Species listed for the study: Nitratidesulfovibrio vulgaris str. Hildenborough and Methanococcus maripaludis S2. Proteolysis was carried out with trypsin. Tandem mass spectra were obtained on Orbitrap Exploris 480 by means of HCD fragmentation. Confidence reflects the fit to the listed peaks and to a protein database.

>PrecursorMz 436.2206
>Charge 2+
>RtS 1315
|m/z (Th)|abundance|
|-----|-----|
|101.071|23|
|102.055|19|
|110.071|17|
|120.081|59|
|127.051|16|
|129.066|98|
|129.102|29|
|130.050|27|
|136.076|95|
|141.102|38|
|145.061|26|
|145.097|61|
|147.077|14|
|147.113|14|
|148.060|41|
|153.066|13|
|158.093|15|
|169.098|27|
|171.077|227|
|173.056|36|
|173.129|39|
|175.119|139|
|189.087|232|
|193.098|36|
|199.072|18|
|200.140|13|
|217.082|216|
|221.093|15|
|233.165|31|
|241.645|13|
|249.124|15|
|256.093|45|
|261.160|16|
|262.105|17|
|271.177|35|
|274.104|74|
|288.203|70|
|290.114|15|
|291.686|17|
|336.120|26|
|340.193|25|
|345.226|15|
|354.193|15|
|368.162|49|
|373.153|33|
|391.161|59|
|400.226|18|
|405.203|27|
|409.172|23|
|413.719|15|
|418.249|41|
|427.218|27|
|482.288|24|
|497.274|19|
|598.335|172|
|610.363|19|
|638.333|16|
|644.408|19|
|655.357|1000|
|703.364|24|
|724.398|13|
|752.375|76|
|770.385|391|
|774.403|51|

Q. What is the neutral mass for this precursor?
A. 870.427 Da, obtained as 2 × (m/z − 1.00728).

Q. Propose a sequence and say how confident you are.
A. TDGYFIR 0.99

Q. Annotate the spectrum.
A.
ion	m/z
y5	655.36
y6	770.39
a2	189.09
b2	217.08
y4	598.34
y1	175.12
Y immonium	136.08
y6-H2O	752.38
b3	274.10
y2	288.20
F immonium	120.08
internal-GYF	368.16
b3-H2O	256.09
y3-NH3	418.25
internal-GY-CO	193.10
internal-DG	173.06
y2-NH3	271.18
internal-FI-CO	233.17
precursor-H2O 2+	427.22
internal-DGY	336.12
internal-DG-CO	145.06
b2-H2O	199.07
internal-FI	261.16
y5-NH3	638.33
y1-NH3	158.09
internal-GY	221.09

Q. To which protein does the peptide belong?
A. Carbamoyl phosphate synthase large chain (carB, Q6LYH8, Methanococcus maripaludis), residues 1033 to 1039.

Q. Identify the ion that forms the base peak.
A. mz=655.357; ion=y5; description=the last 5 residues (GYFIR), charge 1+